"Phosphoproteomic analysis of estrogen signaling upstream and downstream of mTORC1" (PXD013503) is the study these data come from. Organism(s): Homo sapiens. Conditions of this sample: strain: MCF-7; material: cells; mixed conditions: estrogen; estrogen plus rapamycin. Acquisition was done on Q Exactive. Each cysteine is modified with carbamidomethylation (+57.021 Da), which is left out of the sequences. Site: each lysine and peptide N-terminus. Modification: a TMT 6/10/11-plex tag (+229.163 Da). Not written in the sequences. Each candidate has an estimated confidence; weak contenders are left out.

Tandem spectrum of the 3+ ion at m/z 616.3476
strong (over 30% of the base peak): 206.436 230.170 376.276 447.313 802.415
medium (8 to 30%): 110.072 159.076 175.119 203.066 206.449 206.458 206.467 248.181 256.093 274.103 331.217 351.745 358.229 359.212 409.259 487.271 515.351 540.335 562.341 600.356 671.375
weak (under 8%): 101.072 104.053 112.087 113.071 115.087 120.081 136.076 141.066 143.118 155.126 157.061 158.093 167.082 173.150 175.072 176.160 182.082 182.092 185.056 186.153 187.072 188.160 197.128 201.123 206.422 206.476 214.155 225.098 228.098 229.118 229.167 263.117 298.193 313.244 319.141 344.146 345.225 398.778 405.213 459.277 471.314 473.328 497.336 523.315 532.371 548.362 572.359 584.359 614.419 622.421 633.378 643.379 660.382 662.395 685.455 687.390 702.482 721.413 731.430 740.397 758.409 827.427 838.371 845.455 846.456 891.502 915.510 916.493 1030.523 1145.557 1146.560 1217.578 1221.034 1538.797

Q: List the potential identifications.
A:
#1 EQISDIDDAVRK [99%]

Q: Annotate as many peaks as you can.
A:
376.276  y1
702.482  y4
351.745  y4^2+
409.259  y5^2+
523.315  y7^2+
359.212  b1
487.271  b2
600.356  b3
687.390  b4
802.415  b5
1030.523  b7
1145.557  b8
515.351  y2-NH3
614.419  y3-NH3
685.455  y4-NH3
331.217  a1
459.277  a2
572.359  a3
344.146  DID internal
101.072  Q immonium
112.087  R-NH3 immonium
230.170  cleaved tag

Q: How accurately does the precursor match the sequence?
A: Expected m/z 616.3473; deviation +0.4 ppm.

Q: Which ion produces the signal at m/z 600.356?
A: At m/z 600.356 the ion is b3, which denotes the first 3 residues (EQI), charge 1+.

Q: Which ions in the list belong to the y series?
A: y1, y4, y5 and y7.

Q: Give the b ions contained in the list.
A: b1, b2, b3, b4, b5, b7 and b8.